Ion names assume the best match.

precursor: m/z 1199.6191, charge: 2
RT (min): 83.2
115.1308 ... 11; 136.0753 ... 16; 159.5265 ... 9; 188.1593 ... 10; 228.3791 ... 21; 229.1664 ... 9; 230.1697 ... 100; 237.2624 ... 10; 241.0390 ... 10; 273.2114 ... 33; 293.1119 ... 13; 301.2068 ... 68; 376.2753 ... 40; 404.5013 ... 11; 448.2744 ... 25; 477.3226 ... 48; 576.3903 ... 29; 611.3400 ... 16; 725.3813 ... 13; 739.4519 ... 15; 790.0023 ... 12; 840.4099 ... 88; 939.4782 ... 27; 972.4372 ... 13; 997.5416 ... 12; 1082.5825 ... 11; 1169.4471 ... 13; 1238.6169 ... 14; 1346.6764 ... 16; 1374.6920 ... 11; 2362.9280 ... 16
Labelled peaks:
y1: 376.28
y2: 477.32
y3: 576.39
y4: 739.45
y6: 997.54
y9: 1346.68
b1: 301.21
b2: 448.27
b3: 611.34
b4: 725.38
b5: 840.41
b6: 939.48
b9: 1238.62
a1: 273.21
internal EY: 293.11
Imm-Y: 136.08
tag ion: 230.17
Interpretation: [+229.1629]-AFYNDVLGEYEEYVTK[+229.1629] (99%)
Chemical formula: C106[13C]8H166N20[15N]2O34 | Calculated monoisotopic mass: 2397.2146 Da | Matched intensity: 78% | Cleavages seen: 13 of 15 | Taxon: Oryctolagus cuniculus | Order not fixed by the main ion series: G8-E9

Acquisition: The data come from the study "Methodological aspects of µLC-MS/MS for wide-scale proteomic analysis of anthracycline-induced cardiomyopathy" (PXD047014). Biological source: Oryctolagus cuniculus. Recorded for this sample: strain: New Zealand White; material: left ventricular myocardium; tmt channels: daunorubicin-treated and saline control, 3 animals each. Enzyme used for proteolysis: trypsin. Run on Q Exactive, fragmented with HCD.